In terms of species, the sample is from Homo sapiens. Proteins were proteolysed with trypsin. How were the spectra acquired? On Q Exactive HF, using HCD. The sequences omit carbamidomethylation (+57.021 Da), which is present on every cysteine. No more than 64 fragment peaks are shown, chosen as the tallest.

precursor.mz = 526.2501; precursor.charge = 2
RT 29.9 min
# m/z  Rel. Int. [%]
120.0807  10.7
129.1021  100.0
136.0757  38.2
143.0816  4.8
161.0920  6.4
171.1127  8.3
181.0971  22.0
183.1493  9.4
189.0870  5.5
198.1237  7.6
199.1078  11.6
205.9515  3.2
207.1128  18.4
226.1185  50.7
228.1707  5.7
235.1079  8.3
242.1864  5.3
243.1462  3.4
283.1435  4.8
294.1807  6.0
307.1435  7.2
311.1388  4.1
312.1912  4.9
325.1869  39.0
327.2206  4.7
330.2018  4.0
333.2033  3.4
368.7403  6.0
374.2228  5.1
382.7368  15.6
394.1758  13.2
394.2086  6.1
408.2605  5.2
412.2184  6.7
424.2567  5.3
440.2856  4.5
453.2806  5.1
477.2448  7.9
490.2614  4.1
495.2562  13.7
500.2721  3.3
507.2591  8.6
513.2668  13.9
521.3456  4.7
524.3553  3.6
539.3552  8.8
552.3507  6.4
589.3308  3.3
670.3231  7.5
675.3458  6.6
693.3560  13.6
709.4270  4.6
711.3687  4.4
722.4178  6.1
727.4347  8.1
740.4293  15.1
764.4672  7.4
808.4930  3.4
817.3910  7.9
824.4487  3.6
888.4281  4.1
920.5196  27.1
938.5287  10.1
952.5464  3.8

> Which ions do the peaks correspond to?
120.0807 (imm F); 129.1021 (y1-H2O); 136.0757 (imm Y); 207.1128 (a2); 235.1079 (b2); 307.1435 (y2); 394.1758 (y3); 507.2591 (y4); 670.3231 (y5); 817.3910 (y6); 888.4281 (y7)

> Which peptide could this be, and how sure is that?
YAFYLSCK (secure)

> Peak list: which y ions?
y2, y3, y4, y5, y6 and y7.

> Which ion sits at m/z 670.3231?
That peak, m/z 670.3231, is y5: the last 5 residues (YLSCK), charge 1+.

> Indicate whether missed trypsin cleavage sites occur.
No.